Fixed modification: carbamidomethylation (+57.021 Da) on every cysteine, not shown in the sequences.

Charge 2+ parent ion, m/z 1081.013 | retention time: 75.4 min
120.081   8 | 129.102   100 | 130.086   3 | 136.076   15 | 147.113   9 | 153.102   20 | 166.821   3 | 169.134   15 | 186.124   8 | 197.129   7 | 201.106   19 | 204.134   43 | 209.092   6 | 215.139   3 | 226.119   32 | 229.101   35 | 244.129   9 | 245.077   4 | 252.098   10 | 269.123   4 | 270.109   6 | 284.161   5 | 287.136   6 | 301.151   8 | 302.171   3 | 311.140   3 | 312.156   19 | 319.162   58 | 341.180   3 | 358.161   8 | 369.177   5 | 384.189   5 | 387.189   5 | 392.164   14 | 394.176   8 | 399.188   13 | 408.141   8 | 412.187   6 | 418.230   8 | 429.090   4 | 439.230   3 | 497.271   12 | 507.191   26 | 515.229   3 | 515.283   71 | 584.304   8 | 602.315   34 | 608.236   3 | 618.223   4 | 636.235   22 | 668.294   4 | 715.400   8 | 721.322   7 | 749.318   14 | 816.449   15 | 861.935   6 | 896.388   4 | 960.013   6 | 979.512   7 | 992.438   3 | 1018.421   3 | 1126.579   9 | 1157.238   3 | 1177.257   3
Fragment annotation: {"147.113": "y1 +K", "204.134": "y2 +G", "319.162": "y3 +D", "418.230": "y4 +V", "515.283": "y5 +P", "602.315": "y6 +S", "715.400": "y7 +L", "816.449": "y8 +T", "979.512": "y9 +Y", "1126.579": "y10 +F", "287.136": "b2 +[Carbamyl]-DK", "384.189": "b3 +P", "515.229": "b4 +M", "129.102": "y1-H2O", "130.086": "y1-NH3", "186.124": "y2-H2O", "301.151": "y3-H2O", "497.271": "y5-H2O", "584.304": "y6-H2O", "269.123": "b2-H2O", "270.109": "b2-NH3", "1018.421": "b8-NH3", "169.134": "int. PV-CO", "197.129": "int. PV", "201.106": "int. PM-CO", "215.139": "int. TL", "229.101": "int. PM", "245.077": "int. DE", "284.161": "int. SPV", "302.171": "int. TLS", "311.140": "int. FY", "312.156": "int. PVD", "358.161": "int. DEI", "369.177": "int. PVDG", "392.164": "int. PMY", "394.176": "int. FYT-H2O", "399.188": "int. SPVD", "408.141": "int. YDE", "412.187": "int. FYT", "507.191": "int. PMYD", "636.235": "int. PMYDE", "749.318": "int. PMYDEI", "120.081": "F immonium", "136.076": "Y immonium"}
Best hit: [Carbamyl]-DKPMYDEIFYTLSPVDGK
Conf.: high
PTMs: carbamylation on the N-terminus | Molecular formula: C98H145N21O32S | Monoisotopic mass: 2160.0085 Da | Intensity explained: 83% | Bond coverage: 13 of 17 | Source protein: EH domain-containing protein 3 (EHD3, Q9NZN3) | Measured neutral mass: 2160.011 Da | Order not fixed by the main ion series: D1-K2, Y5-I8

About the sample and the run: Taxon: Homo sapiens. The digest was prepared with trypsin. Fragmentation used: HCD.